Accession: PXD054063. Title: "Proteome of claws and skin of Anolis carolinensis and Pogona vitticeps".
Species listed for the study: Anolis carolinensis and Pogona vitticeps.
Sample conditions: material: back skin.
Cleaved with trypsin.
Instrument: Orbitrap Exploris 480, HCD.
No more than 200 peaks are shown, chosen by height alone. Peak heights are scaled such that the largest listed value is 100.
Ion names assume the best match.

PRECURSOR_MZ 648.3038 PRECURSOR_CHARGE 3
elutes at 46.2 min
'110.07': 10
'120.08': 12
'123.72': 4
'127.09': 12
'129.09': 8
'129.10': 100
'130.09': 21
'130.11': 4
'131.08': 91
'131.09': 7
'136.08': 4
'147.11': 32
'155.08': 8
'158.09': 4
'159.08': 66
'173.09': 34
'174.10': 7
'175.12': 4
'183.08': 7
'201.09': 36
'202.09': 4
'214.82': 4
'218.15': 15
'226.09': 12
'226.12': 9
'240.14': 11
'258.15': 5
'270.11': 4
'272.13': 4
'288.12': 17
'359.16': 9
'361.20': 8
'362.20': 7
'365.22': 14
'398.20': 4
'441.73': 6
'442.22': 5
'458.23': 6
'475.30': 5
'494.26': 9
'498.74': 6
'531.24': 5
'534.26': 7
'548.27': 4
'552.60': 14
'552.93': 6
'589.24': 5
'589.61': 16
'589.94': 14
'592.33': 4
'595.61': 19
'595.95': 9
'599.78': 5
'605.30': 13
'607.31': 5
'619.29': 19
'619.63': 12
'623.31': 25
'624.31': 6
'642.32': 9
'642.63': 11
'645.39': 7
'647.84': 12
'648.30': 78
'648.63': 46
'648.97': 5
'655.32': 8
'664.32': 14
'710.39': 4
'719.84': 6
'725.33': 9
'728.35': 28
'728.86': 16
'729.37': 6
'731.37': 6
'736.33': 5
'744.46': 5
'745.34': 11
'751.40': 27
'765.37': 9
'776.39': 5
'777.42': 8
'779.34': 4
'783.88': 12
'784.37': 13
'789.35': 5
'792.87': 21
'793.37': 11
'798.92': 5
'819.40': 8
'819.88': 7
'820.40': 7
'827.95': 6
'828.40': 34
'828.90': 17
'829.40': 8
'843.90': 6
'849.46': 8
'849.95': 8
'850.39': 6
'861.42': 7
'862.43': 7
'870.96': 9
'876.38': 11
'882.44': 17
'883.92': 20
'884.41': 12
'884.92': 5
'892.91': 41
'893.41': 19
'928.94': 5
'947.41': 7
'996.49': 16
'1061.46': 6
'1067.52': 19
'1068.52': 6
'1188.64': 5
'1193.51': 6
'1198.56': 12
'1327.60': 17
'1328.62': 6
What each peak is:
ion	m/z
y1-H2O+	129.10
a2+	131.08
parent+++	648.30
b2+	159.08
parent+++ isotope	648.63
y15++	892.91
internal AE	201.09
internal AE-CO	173.09
y14++	828.40
y1+	147.11
y12++	728.35
y6+	751.40
y5+	623.31
y13++	792.87
y1-NH3+	130.09
y15-H2O++	883.92
y15++ isotope	893.41
y16+++	619.29
y9+	1067.52
y11+	1327.60
b3+	288.12
y7+	882.44
y14++ isotope	828.90
y12++ isotope	728.86
y8+	996.49
y2+	218.15
y11++	664.32
y14+++	552.60
y3+	365.22
y5-H2O+	605.30
y13-H2O++ isotope	784.37
y16+++ isotope	619.63
y13-H2O++	783.88
F immonium	120.08
y10+	1198.56
y15-H2O++ isotope	884.41
y13++ isotope	793.37
parent-NH3+++	642.63
b8+	876.38
internal EK-H2O	240.14
b7+	745.34
b4+	359.16
y4+	494.26
b13++	725.33
y14-H2O++	819.40
y14++ 2nd isotope	829.40
y14-NH3++	819.88
b9+	947.41
internal AE-CO isotope	174.10
internal AE-H2O	183.08
y9++	534.26
y5+ isotope	624.31
y7++	441.73
y8++	498.74
internal EAEK	458.23
y11+ isotope	1328.62
y9+ isotope	1068.52
b10+	1061.46
y12-NH3++	719.84
parent+++ 2nd isotope	648.97
y15-H2O++ 2nd isotope	884.92
internal EK	258.15
y10++	599.78
b10++	531.24
y1-H2O+ isotope	130.11
internal AEA	272.13
b3-H2O+	270.11
internal AE isotope	202.09
What it could be:
* SAEAEKEMANMKEEFAK [0.99]
Mods: none
Formula: C81H131N21O30S2
Matched intensity: 77%
Bonds covered: 16 of 16
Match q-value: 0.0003
From protein: Myosin-4-like (LOC110075078, A0A6J0SZ37)
Location: 845-861
Order not shown by the fragments: none